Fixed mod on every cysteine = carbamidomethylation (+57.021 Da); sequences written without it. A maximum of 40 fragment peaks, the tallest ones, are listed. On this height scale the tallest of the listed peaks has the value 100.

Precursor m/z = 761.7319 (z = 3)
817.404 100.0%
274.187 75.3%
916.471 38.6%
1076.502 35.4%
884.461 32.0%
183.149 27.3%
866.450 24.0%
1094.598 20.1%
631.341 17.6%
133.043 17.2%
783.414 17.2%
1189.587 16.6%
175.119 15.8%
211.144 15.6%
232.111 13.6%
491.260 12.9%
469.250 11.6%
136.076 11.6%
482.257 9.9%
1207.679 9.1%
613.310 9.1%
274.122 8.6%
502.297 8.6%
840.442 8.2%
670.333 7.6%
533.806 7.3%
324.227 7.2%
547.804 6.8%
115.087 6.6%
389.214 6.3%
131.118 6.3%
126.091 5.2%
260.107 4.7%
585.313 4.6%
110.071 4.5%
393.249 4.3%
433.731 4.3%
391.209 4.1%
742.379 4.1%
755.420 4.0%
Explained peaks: Imm-H = 110.07, a2 = 115.09, Imm-K(ac)-NH3 = 126.09, Imm-C(cam) = 133.04, Imm-Y = 136.08, y1 = 175.12, internal-PI-CO = 183.15, internal-PI = 211.14, internal-CV-CO = 232.11, internal-CV = 260.11, internal-LC = 274.12, y2 = 274.19, internal-PIL = 324.23, y3 = 389.21, b8-H2O^2+ = 433.73, b9-H2O^2+ = 482.26, b9^2+ = 491.26, y4 = 502.30, b10^2+ = 547.80, a5 = 585.31, b5 = 613.31, y5 = 631.34, b6 = 670.33, y6-H2O = 742.38, a7 = 755.42, b7 = 783.41, y7 = 817.40, b8-H2O = 866.45, b8 = 884.46, y8 = 916.47, y9 = 1076.50, b10 = 1094.60, y10 = 1189.59, b11 = 1207.68
Peptide: AAYK[+42.0106]HGLTPILCVGEELDVR
Match probability: 99%
Chemical formula: C101H163N27O31S
Calculated monoisotopic mass: 2282.1729 Da
Precursor mass error: +0.4 ppm
Cleavages seen: 14 of 19
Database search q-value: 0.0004
Protein: Triosephosphate isomerase (tpiA, Q9Z520)
Order taken from the database: A1-H5, G14-E15

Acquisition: The sample was obtained from Streptomyces coelicolor. Recorded for this sample: strain: M145; material: mycelium cells; medium: TSB with 50 mM glucose; time: log phase, 2 days. Protease for the digest: trypsin. Spectra were acquired by HCD fragmentation; the instrument was Q Exactive HF-X.